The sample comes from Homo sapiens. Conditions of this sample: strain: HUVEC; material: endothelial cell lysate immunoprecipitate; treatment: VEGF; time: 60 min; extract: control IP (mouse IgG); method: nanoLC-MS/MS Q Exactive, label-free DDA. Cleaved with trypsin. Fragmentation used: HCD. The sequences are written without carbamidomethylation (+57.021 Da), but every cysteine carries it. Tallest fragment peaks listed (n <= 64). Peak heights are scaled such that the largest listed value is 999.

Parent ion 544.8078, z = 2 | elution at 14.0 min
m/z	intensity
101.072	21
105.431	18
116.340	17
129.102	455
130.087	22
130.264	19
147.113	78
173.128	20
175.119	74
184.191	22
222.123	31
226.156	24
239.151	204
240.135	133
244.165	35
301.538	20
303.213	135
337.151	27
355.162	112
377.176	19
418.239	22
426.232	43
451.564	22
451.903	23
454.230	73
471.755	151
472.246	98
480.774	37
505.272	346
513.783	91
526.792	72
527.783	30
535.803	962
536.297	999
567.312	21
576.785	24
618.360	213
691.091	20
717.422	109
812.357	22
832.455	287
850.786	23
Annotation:
m/z 101.07: a1
m/z 129.10: y1-H2O
m/z 130.09: y1-NH3
m/z 147.11: y1
m/z 239.15: b2-H2O
m/z 240.14: b2-NH3
m/z 303.21: y2
m/z 355.16: b3-NH3
m/z 418.24: y3
m/z 454.23: b4-NH3
m/z 471.76: b8^2
m/z 480.77: y8^2
m/z 505.27: y4
m/z 535.80: precursor-H2O^2
m/z 536.30: precursor-NH3^2
m/z 567.31: b5-NH3
m/z 618.36: y5
m/z 717.42: y6
m/z 832.46: y7
Putative peptide: QKDVLSDRK (prob. 99%)
PTMs: none | Molecular formula: C45H81N15O16 | Calculated mass: 1087.5986 Da | Share of listed intensity explained: 85% | Protein match: Unconventional myosin-Va (MYO5A, Q9Y4I1) | Protein positions: 716-724 | Organism: Homo sapiens | Measured neutral mass: 1087.601 Da